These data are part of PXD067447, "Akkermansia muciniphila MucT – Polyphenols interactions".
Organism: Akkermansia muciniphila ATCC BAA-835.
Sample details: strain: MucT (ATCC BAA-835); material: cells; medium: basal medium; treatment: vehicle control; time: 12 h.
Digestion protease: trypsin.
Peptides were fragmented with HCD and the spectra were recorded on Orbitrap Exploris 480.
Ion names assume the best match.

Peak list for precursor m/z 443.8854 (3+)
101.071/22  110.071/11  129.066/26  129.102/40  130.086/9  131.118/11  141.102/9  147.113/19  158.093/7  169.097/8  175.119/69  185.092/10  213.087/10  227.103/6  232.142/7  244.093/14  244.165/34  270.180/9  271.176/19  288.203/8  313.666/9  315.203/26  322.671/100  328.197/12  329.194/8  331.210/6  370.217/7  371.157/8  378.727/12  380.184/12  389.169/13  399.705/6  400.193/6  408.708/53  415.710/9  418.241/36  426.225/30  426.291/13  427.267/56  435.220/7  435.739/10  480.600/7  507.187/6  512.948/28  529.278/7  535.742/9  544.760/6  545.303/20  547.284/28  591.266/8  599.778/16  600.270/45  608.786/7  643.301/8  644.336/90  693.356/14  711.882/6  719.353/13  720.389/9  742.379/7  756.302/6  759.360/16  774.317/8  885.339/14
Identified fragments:
y1	147.113
y3	315.203
y6	693.356
y7++	415.710
y9++	544.760
y10++	608.786
y1-H2O	129.102
y1-NH3	130.086
y9-H2O++	535.742
y10-H2O++	599.778
y10-NH3++	600.270
Imm-Q	101.071
Imm-H	110.071
Sequence: LQEEHSYQPAK, probability 90%
Elemental formula: C58H88N16O20; Calculated mass: 1328.6361 Da; Error: -1.3 ppm; Explained intensity: 20%; Bond coverage: 6 of 10; Protein: DUF4332 domain-containing protein (Amuc_0292, B2UMS8); Neutral mass: 1328.634 Da; Residues whose order the peaks leave open: S6-Q8, P9-A10
Probably mixed in: GADPESVGR (2+), giving b2 129.066, y1 175.119, y2 232.142, b3 244.093, y3 331.210, y4 418.241, y5 547.284, y6 644.336, y7 759.360